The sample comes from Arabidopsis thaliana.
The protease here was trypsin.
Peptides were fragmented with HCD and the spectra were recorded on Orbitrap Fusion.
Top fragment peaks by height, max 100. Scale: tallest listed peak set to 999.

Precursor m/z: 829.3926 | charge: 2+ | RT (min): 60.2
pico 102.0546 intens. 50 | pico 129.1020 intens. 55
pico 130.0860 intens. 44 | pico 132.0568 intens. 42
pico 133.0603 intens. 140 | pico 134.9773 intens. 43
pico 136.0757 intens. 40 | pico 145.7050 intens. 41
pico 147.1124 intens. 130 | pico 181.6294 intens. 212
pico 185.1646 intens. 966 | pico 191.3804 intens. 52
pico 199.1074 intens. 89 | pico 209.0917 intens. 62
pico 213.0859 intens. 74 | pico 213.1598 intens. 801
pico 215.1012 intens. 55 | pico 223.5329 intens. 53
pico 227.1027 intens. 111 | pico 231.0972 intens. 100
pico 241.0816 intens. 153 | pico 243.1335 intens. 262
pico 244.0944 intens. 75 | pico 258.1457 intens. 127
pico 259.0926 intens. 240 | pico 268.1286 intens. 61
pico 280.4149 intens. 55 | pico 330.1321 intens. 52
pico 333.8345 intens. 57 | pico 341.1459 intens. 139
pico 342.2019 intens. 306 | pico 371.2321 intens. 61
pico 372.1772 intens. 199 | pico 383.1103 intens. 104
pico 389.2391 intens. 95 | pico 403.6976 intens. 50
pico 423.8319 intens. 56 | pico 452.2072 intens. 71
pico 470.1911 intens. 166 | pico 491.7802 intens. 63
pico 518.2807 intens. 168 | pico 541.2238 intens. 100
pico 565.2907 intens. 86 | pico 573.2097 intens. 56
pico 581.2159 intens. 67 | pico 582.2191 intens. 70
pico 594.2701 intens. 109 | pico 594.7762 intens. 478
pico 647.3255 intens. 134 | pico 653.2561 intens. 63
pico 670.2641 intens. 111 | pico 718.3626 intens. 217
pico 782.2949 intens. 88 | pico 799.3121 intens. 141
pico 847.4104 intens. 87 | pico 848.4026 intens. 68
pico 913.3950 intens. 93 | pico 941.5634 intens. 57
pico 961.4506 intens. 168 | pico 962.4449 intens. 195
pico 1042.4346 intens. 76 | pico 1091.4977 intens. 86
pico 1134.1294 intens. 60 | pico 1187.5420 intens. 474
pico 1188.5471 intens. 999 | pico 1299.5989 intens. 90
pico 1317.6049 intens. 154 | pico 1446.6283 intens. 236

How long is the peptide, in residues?
Length: 14 residues.

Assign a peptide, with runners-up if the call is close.
1. VLEEPENEAEELEK | 0.99

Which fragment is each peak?
147.1124 y1, 389.2391 y3, 518.2807 y4, 647.3255 y5, 718.3626 y6, 847.4104 y7, 961.4506 y8, 1187.5420 y10, 594.2701 y10++, 213.1598 b2, 342.2019 b3, 129.1020 y1-H2O, 130.0860 y1-NH3, 258.1457 y2-H2O, 371.2321 y3-H2O, 185.1646 a2, 330.1321 internal EAE, 341.1459 internal PEN, 372.1772 internal LEE, 470.1911 internal EPEN, 541.2238 internal PENEA, 670.2641 internal PENEAE, 102.0546 imm. E

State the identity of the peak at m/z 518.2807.
The annotation at m/z 518.2807 is y4, which stands for the last 4 residues (ELEK), charge 1+.

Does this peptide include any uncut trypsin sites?
No missed sites.

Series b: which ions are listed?
b2 and b3.